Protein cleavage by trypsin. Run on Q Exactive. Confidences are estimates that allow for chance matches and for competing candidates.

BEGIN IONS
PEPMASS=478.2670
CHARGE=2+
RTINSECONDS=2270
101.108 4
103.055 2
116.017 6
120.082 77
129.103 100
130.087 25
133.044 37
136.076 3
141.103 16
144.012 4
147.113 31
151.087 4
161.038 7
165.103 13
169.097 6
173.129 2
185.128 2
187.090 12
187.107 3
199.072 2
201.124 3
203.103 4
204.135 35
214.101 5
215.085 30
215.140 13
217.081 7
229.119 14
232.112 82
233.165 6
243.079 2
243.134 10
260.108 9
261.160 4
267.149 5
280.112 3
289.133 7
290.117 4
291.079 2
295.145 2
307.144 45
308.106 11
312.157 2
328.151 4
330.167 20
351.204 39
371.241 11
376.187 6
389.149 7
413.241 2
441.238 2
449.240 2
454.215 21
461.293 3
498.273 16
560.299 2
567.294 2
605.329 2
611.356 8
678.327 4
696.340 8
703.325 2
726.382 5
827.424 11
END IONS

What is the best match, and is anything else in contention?
KTDLFFGK 99%

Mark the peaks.
101.11 is a1; 120.08 is imm. F; 129.10 is y1-H2O; 130.09 is y1-NH3; 147.11 is y1; 187.11 is y2-NH3; 204.14 is y2; 312.16 is int. TDL-H2O; 328.15 is b3-NH3; 330.17 is int. TDL; 351.20 is y3; 376.19 is int. DLF; 441.24 is b4-NH3; 498.27 is y4; 605.33 is b5; 611.36 is y5; 726.38 is y6; 827.42 is y7